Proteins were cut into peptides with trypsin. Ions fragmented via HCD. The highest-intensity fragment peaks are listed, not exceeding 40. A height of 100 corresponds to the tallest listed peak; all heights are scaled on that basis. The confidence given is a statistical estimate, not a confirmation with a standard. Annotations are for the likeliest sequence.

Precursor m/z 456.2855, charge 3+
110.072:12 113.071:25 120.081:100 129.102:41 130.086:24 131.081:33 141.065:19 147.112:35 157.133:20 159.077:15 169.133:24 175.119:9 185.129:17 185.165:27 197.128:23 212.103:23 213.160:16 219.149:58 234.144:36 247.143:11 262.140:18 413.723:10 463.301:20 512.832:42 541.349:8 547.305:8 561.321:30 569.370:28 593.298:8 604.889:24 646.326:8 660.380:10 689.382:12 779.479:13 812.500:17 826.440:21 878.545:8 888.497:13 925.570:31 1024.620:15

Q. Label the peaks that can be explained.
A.
y1-H2O 129.102
y1-NH3 130.086
a2 131.081
b2-H2O 141.065
y1 147.112
b2 159.077
b3-H2O 212.103
y2 262.140
y8 2+ 463.301
y9 2+ 512.832
y10 2+ 569.370
y11 2+ 604.889
y7 812.500
b9-NH3 878.545
y8 925.570

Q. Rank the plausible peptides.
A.
1) GTALVLARLPLDK 0.99

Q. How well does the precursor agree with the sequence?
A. From the calculated m/z, 456.2854, an error of +0.2 ppm follows.

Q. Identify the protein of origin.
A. Transportin-3 (TNPO3, Q9Y5L0, Homo sapiens), residues 564 to 576 (other genes whose proteins hold it: 1).